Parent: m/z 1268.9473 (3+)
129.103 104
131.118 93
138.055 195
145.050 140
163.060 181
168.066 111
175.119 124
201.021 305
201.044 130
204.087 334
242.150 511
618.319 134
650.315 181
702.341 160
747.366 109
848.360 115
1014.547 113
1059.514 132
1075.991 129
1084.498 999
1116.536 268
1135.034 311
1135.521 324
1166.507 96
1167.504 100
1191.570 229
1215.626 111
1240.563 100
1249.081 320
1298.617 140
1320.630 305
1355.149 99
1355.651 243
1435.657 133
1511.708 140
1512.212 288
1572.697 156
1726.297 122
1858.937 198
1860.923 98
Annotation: [(175.12, "y1"), (747.37, "y6"), (1059.51, "y9"), (1116.54, "y10"), (1320.63, "y12"), (1435.66, "y13"), (1572.70, "y14"), (1084.50, "y19++"), (1135.03, "y20++"), (1191.57, "y21++"), (1249.08, "y22++"), (1298.62, "y23++"), (1355.15, "y24++"), (1511.71, "y27++"), (242.15, "b2"), (1075.99, "y19-NH3++"), (1240.56, "y22-NH3++"), (1355.65, "y24++ M+1"), (1512.21, "y27++ M+1")]
Proposed peptide: LQIGDQQGQQLVDLTPQQNQHDGFGPSQQTQQSR
Probability: 90%
Modified residues: none
Formula: C158H250N52O58
Precursor error: -0.3 ppm
Bonds covered: 15 of 33
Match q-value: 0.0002
From protein: F-box domain-containing protein (GEV33_008839, A0A8J6HHY2)
Residues: 475-508
Measured neutral mass: 3803.820 Da

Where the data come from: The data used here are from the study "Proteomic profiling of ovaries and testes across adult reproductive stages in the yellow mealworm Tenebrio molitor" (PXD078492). Sample origin: Tenebrio molitor. Experimental condition: material: ovary; time: 1 days post-eclosion. Digested with trypsin. Fragmentation was carried out by HCD, with Q Exactive HF as the instrument.